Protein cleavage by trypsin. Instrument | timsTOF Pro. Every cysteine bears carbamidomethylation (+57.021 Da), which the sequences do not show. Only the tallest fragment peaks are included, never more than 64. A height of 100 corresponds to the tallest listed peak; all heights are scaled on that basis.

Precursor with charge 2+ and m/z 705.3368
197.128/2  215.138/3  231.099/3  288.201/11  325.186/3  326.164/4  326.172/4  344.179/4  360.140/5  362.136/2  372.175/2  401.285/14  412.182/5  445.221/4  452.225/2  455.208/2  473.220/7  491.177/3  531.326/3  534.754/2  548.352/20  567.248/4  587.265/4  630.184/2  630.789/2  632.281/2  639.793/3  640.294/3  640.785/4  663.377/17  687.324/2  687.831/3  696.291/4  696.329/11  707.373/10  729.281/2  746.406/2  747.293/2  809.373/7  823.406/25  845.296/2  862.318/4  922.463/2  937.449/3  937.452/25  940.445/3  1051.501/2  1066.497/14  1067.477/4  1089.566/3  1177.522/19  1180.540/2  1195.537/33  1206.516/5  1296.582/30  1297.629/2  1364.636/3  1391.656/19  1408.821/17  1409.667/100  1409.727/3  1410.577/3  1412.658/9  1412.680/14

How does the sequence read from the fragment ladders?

From precursor m/z 705.3368 and charge 2+, the neutral mass comes to 1408.659 Da.

y series, read from the C-terminus, beginning at water plus a proton (19.018):
y2 288.201: +269.183 = possibly L/I + R
y3 401.285: +113.084 = L/I
y4 548.352: +147.067 = F
y5 663.377: +115.025 = D
y6 823.406: +160.029 = C(+57.02)
y7 937.452: +114.046 = N
y8 1066.497: +129.045 = E
y9 1195.537: +129.040 = E
y10 1296.582: +101.045 = T
From the last y ion to the intact peptide (MH+): 113.08 = L/I

The b ladder begins at 1.007 (a proton) and is read from the N-terminus:
b2 215.138: +214.131 = possibly L/I + T
b3 344.179: +129.041 = E
b4 473.220: +129.041 = E
b5 587.265: +114.045 = N
b6 747.293: +160.028 = C(+57.02)
b7 862.318: +115.025 = D

Reading, N- to C-terminus: LTEENCDFL<gap 269.183> (unresolved stretches are given as masses). L stands for leucine or isoleucine, which have the same mass.

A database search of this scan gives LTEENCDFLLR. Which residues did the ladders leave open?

Gap 269.183 -> LR (269.185)
Its calculated mass is 1408.666 Da, and the precursor gives 1408.659.

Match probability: 0.99
Ions assigned: 1409.667 precursor, 1195.537 y9, 1296.582 y10, 937.452 y7, 823.406 y6, 548.352 y4, 1177.522 y9-H2O, 663.377 y5, 401.285 y3, 1066.497 y8, 288.201 y2, 696.329 precursor-H2O++, 473.220 b4, 360.140 int. TEE, 862.318 b7, 344.179 b3, 587.265 b5, 326.172 b3-H2O, 215.138 b2, 640.294 y10-H2O++ iso1, 639.793 y10-H2O++, 531.326 y4-NH3, 747.293 b6, 845.296 b7-NH3, 729.281 b6-H2O, 455.208 b4-H2O, 197.128 b2-H2O